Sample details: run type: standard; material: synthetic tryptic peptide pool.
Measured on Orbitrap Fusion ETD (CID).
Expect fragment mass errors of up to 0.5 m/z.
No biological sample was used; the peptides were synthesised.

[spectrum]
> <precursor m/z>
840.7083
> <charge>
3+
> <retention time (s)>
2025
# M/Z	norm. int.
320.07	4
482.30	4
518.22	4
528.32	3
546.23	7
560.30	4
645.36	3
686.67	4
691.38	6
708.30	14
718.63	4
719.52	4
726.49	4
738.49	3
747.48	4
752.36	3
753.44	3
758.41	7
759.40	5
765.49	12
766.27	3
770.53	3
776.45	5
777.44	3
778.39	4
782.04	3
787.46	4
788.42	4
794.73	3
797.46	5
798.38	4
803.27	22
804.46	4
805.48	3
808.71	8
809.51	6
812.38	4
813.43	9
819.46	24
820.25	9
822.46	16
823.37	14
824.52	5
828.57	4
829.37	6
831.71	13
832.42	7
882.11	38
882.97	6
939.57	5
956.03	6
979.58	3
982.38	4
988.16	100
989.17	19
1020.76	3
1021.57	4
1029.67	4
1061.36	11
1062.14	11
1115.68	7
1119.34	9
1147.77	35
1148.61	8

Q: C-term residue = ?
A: R, that is, arginine.

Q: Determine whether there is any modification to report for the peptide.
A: Yes, modified as follows: oxidation on M5 and oxidation on M18.

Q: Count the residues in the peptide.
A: 22 amino acid residues.

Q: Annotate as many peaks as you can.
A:
y17++	988.16
y15++	882.11
y20++	1147.77
y21+++	803.27
y18+++	708.30
y20+++	765.49
y18++	1061.36
y9	1119.34
b7	758.41
b5	546.23
y8	982.38
y6	752.36

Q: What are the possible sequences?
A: ILGDM[Oxidation]PDPTQFGIHDDTM[Oxidation]EAER
ID confidence: confident, 99%
Alternative assignments: n/a

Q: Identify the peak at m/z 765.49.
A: The ion y20+++ gives the peak at m/z 765.49; it corresponds to the last 20 residues (GDMPDPTQFGIHDDTMEAER), charge 3+.

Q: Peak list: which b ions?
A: b5 and b7.

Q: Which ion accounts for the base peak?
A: The peak at m/z 988.16 is assigned to y17++, which represents the last 17 residues (PDPTQFGIHDDTMEAER), charge 2+.

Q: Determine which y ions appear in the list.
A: y6, y8, y9, y15, y17, y18, y20 and y21.